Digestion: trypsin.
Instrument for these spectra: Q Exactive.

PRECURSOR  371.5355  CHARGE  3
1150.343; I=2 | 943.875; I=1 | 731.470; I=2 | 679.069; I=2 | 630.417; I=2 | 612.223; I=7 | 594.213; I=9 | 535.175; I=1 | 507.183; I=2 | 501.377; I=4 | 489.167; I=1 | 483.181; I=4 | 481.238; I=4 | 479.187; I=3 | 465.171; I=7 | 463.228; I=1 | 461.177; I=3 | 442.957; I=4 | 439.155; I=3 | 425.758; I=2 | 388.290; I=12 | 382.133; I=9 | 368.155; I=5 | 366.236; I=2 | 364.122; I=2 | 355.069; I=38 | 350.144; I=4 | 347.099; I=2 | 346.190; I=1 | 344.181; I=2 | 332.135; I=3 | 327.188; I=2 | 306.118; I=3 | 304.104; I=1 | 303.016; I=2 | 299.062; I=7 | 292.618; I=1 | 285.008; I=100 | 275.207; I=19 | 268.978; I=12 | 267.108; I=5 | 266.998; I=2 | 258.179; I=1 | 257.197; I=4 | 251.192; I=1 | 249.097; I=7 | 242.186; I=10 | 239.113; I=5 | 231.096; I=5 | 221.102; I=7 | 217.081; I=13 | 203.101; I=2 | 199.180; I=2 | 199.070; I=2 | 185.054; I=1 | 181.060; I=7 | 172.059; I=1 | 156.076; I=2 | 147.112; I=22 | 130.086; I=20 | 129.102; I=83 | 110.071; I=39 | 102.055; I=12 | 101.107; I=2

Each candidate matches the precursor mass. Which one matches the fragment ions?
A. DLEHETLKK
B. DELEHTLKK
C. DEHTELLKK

It is C, DEHTELLKK.

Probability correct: 0.99
What each peak is: 101.107 is immonium K, 102.055 is immonium E, 110.071 is immonium H, 129.102 is y1-H2O, 130.086 is y1-NH3, 147.112 is y1, 217.081 is a2, 251.192 is y4++, 257.197 is y2-H2O, 258.179 is y2-NH3, 275.207 is y2, 344.181 is int. TEL, 350.144 is int. EHT-H2O, 364.122 is b3-H2O, 366.236 is y6++, 368.155 is int. EHT, 382.133 is b3, 388.290 is y3, 425.758 is y7-H2O++, 465.171 is b4-H2O, 481.238 is int. HTEL, 483.181 is b4, 501.377 is y4, 594.213 is b5-H2O, 612.223 is b5, 630.417 is y5, 731.470 is y6